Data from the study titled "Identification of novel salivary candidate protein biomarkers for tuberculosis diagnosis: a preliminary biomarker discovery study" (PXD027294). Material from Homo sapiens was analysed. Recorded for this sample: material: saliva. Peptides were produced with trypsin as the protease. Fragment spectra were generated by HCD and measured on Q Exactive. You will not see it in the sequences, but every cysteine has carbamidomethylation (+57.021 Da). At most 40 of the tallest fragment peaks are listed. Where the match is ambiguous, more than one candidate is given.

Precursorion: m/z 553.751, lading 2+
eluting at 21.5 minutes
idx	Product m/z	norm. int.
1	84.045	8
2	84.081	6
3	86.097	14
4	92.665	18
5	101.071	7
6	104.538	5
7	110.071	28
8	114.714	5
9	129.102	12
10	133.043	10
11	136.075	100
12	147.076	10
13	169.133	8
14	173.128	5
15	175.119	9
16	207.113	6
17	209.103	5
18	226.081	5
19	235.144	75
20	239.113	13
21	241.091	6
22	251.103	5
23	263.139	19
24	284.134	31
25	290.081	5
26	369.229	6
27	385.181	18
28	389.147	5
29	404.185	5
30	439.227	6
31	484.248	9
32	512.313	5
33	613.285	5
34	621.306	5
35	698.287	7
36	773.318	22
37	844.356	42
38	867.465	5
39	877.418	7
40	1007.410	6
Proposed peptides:
* VYACEVTHQ | very high
Elemental formula: C47H71N13O16S
Theoretical neutral mass: 1105.4862 Da
Cleavage: one end was not made by the enzyme
Order not shown by the fragments: none
Labelled peaks: {"84.05": "E-H2O immonium", "101.07": "Q immonium", "110.07": "H immonium", "133.04": "C(cam) immonium", "136.08": "Y immonium", "147.08": "y1", "235.14": "a2", "239.11": "int(TH)", "263.14": "b2", "284.13": "y2", "385.18": "y3", "389.15": "int(CEV)", "484.25": "y4", "613.29": "y5", "773.32": "y6", "844.36": "y7", "1007.41": "y8"}